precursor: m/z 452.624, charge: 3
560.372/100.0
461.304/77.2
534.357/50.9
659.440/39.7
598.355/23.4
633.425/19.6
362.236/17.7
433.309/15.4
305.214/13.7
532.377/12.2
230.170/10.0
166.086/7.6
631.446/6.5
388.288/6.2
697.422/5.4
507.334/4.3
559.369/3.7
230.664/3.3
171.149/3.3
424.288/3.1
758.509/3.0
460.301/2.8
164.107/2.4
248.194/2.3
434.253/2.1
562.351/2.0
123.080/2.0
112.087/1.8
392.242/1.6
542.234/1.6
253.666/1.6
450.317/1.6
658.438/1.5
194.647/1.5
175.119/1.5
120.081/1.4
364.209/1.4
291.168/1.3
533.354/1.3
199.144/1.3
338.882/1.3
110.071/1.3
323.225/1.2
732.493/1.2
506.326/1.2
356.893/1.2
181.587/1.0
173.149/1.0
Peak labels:
| m/z | ion |
|---|---|
| 560.372 | b3 |
| 461.304 | b2 |
| 534.357 | y2-CH4SO |
| 659.440 | b4 |
| 598.355 | y2 |
| 633.425 | y3-CH4SO |
| 362.236 | b1 |
| 433.309 | a2 |
| 305.214 | cleaved tag |
| 532.377 | a3 |
| 631.446 | a4 |
| 697.422 | y3 |
| 171.149 | VV-CO internal |
| 758.509 | b5 |
| 291.168 | y2-NH3²⁺ |
| 199.144 | VV internal |
| 732.493 | y4-CH4SO |
Sequence: [TMTpro]-GVVVVM[Oxidation]K[TMTpro]
Estimated probability: 99%
Calculated mass: 1354.8503 Da
Bond coverage: 5 of 6
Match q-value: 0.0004
From protein: Large ribosomal subunit protein eL28 (Rpl28, P41105)
Location: 59-65
Taxon: Mus musculus

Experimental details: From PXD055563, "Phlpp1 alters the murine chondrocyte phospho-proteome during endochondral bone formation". Organism(s): Mus musculus. The sample: material: chondrocytes; extract: phosphopeptide enriched (Fe-NTA); fraction: 07. Cleavage enzyme: trypsin. MS/MS acquired on Orbitrap Fusion Lumos.